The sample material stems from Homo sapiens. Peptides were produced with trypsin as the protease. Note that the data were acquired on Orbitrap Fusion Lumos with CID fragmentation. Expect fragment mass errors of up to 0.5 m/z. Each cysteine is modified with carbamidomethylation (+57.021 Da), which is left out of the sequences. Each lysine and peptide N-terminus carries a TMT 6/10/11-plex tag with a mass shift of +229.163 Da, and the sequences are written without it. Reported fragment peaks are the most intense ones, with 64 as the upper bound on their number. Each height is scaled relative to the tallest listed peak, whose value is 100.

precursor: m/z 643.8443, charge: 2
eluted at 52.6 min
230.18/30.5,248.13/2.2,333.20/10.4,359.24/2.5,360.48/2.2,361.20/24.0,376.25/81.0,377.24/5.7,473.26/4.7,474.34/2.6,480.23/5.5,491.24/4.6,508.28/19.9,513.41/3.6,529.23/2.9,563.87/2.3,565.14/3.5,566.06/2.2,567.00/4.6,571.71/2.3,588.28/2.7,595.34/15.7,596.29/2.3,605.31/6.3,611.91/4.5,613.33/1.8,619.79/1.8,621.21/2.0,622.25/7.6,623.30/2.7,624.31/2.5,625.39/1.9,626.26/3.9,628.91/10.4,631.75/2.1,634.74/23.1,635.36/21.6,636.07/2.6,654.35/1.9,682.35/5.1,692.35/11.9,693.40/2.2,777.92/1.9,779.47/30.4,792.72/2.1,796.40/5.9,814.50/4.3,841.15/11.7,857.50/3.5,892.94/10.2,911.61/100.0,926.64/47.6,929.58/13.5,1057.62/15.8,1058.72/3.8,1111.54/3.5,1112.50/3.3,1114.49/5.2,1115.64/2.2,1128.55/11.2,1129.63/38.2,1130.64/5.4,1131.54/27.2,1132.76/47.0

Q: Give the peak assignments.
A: y1 +K at 376.25 | y3 +ND at 605.31 | y4 +S at 692.35 | y5 +S at 779.47 | y6 +F at 926.64 | b1 +M at 361.20 | b2 +F at 508.28 | b3 +S at 595.34 | b4 +S at 682.35 | b5 +N at 796.40 | b6 +D at 911.61 | y1-NH3 at 359.24 | y2-H2O at 473.26 | y3-NH3 at 588.28 | a1 at 333.20 | a2 at 480.23 | parent-H2O++ at 634.74 | y1 13C at 377.24 | b3 13C at 596.29 | y4 13C at 693.40

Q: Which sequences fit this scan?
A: MFSSNDK
Certainty: firm

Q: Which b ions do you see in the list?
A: b1, b2, b3, b4, b5 and b6.

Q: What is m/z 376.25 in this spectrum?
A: Assignment for m/z 376.25: y1, i.e. the last residue (K), charge 1+.

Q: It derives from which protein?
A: Aldehyde dehydrogenase, dimeric NADP-preferring (ALDH3A1, P30838), residues 366 to 372.

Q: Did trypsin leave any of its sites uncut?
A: Count: 0.